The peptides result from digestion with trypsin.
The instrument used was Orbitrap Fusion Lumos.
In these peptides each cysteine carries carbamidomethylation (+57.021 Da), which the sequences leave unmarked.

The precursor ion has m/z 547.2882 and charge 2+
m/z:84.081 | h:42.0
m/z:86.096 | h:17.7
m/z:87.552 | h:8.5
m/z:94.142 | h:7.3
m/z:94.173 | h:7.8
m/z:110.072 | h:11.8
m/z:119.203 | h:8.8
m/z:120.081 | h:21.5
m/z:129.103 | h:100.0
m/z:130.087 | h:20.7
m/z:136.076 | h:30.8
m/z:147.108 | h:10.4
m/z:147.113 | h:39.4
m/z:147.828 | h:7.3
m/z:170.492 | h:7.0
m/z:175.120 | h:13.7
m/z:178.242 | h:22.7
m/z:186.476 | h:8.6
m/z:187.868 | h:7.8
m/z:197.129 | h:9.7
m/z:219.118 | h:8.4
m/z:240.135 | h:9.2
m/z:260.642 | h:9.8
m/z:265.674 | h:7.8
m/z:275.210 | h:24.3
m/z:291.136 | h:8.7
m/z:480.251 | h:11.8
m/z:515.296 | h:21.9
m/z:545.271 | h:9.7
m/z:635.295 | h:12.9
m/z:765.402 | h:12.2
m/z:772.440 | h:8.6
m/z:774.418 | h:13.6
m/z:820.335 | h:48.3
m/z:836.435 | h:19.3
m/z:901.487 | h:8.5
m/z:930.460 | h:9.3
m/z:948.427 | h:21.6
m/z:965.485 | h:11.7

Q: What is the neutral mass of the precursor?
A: Mass (neutral) 1092.562 Da, computed as (m/z − 1.00728) × 2.

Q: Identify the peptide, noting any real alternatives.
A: KEAWVSM(+15.99)VK [near certain]

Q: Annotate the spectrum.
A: 84.081 K-NH3 immonium, 129.103 y1-H2O+, 130.087 y1-NH3+, 147.113 y1+, 240.135 b2-H2O+, 480.251 y4+, 515.296 p-CH4SO++, 765.402 y6+, 772.440 y7-CH4SO+, 836.435 y7+, 901.487 y8-CH4SO+, 965.485 y8+